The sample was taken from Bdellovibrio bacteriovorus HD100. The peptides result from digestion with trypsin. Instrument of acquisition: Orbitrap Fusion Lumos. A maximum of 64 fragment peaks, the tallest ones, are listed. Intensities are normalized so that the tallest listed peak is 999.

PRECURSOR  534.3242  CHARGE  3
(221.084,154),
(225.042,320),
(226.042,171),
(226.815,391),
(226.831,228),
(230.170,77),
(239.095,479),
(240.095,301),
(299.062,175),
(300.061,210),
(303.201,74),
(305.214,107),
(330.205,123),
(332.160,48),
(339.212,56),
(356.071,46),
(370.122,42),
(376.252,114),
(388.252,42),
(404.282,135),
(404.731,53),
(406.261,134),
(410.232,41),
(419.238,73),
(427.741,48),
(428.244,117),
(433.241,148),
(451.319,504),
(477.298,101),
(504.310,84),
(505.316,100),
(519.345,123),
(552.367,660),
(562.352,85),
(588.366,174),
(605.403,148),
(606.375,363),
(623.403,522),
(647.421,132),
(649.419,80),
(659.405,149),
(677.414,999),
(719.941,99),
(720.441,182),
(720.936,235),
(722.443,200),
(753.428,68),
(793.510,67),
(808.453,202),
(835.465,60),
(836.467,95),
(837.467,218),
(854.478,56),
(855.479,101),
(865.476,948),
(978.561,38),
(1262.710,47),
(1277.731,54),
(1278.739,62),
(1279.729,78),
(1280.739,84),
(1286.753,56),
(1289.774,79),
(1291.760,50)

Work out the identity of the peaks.
451.32 [y(1)]; 552.37 [y(2)]; 623.40 [y(3)]; 793.51 [y(5)]; 406.26 [b(1)]; 519.35 [b(2)]; 606.38 [b(3)]; 677.41 [b(4)]; 808.45 [b(5)]; 865.48 [b(6)]; 978.56 [b(7)]; 303.20 [y(3)-H2O++]; 388.25 [y(5)-H2O++]; 588.37 [b(3)-H2O]; 659.41 [b(4)-H2O]; 649.42 [a(4)]; 305.21 [whole tag]

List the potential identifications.
  [TMTpro]-TLSAMGLATK[TMTpro], very strong, 99%

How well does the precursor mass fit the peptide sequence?
That is an error of -0.5 ppm, since the calculated m/z is 534.3244.

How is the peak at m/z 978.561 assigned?
The ion b(7) accounts for m/z 978.561: the first 7 residues (TLSAMGL), charge 1+.

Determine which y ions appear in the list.
y1, y2, y3 and y5.

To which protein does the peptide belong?
Acyl-CoA desaturase (Bd3068, Q6MIT0), residues 257 to 266.